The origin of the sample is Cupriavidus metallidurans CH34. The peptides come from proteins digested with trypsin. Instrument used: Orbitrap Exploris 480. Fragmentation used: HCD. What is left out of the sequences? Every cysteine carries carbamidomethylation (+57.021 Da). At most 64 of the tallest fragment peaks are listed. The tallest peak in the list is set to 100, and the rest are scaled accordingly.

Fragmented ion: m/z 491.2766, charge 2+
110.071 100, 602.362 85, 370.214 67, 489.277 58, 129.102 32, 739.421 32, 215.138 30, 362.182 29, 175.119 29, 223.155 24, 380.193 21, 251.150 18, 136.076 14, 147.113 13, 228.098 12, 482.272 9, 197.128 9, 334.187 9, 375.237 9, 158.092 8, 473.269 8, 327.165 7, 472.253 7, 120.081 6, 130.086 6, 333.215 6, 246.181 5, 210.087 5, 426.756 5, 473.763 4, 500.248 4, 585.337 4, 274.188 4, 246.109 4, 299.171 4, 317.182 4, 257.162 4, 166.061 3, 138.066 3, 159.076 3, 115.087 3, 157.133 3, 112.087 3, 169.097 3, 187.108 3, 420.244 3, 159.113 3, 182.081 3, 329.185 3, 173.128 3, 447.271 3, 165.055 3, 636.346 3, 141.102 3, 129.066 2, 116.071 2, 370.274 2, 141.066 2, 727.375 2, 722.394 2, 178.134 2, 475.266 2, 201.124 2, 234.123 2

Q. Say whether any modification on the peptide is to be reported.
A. Negative.

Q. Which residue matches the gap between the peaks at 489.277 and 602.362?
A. A difference of 113.085 is observed; it matches leucine or isoleucine (L/I), residue mass 113.084.

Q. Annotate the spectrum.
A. 110.071 imm(H) | 112.087 imm(R-NH3) | 158.092 y1-NH3 | 173.128 int. TV-CO | 175.119 y1 | 201.124 int. TV | 215.138 a2 | 223.155 int. LH-CO | 251.150 int. LH | 257.162 y2-NH3 | 274.188 y2 | 362.182 b3-H2O | 370.214 y6(2+) | 375.237 y3 | 380.193 b3 | 426.756 y7(2+) | 472.253 y4-NH3 | 475.266 b4-H2O | 482.272 prec-H2O(2+) | 489.277 y4 | 585.337 y5-NH3 | 602.362 y5 | 722.394 y6-NH3 | 739.421 y6

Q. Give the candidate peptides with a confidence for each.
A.
1. ELHINTVR [0.99]

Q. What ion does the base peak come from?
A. For m/z 110.071, the assignment is imm(H): the immonium ion of histidine.

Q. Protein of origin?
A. Extra-cytoplasmic Solute Receptor (bug, Q1LQ62), residues 141 to 148.

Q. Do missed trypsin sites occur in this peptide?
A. There are none.

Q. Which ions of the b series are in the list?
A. b3.